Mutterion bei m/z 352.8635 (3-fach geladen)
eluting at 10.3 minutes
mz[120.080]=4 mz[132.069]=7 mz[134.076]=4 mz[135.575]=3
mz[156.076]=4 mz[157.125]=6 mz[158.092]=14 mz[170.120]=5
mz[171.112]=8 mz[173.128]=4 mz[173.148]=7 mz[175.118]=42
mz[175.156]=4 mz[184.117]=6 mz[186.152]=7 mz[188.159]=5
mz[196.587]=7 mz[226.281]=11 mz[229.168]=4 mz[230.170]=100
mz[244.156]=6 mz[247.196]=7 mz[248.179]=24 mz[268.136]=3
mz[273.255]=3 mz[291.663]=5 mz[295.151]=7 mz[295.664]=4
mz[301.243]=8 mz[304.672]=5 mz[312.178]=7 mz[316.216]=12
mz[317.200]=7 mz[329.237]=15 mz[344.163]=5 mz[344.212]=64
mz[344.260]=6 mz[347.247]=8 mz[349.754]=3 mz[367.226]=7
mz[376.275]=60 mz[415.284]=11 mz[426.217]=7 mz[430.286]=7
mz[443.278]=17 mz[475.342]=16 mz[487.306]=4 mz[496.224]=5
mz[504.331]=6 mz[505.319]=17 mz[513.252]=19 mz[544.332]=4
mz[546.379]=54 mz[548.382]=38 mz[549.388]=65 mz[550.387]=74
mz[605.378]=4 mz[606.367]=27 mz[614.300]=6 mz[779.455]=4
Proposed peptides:
1) (tmt)-NVTSNHR	99%
Modifications: a TMT 6/10/11-plex tag on the N-terminus | Monoisotopic mass: 1055.5675 Da | Share of listed intensity explained: 35% | Bond coverage: 6 of 6 | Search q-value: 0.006 | Protein match: Membrane-associated phosphatidylinositol transfer protein 1 (PITPNM1, O00562) | Protein positions: 915-921 | Taxon: Homo sapiens | Precursor neutral mass: 1055.569 Da | Stretches of unproven order: none
What each peak is: 158.092 y1-17, 175.118 y1, 230.170 cleaved tag, 295.151 y2-17, 312.178 y2, 316.216 a1, 344.212 b1, 415.284 a2, 426.217 y3, 443.278 b2, 496.224 y4-17, 513.252 y4, 544.332 b3, 614.300 y5

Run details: The sample analysed here came from Homo sapiens. Proteolysis: trypsin. Run on Orbitrap Fusion, fragmented with HCD.